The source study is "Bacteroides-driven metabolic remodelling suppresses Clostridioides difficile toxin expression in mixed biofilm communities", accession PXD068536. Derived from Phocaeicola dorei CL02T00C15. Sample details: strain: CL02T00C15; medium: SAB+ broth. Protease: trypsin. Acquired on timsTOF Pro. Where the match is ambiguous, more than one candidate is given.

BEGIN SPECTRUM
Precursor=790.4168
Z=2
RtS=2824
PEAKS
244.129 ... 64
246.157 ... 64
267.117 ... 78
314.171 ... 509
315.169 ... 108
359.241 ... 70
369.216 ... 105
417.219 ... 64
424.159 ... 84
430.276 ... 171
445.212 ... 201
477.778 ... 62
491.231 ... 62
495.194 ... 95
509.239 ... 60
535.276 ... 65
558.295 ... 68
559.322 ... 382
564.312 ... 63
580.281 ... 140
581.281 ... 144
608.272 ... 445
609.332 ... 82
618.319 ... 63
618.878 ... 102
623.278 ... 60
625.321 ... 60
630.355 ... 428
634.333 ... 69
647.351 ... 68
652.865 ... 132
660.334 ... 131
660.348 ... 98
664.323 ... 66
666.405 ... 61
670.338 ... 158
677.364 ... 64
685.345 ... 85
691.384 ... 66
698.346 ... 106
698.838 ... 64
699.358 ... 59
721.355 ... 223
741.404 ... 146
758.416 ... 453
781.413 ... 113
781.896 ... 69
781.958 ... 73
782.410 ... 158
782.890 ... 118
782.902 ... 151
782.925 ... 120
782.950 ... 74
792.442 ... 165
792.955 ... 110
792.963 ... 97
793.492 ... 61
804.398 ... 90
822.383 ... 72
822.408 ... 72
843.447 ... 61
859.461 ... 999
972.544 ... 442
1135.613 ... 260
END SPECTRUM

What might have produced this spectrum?
1) LAEMYLTQAEALAR (0.99)

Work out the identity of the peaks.
246.157 y2; 314.171 b3; 359.241 y3; 417.219 a4; 430.276 y4; 445.212 b4; 477.778 y9-18(2+); 495.194 int. AEMY; 509.239 int. MYLT; 559.322 y5; 580.281 a5; 608.272 b5; 625.321 y11-17(2+); 630.355 y6; 698.346 y12(2+); 721.355 b6; 758.416 y7; 781.413 precursor-18(2+); 781.896 precursor-17(2+); 804.398 b7-18; 822.408 b7; 859.461 y8; 972.544 y9; 1135.613 y10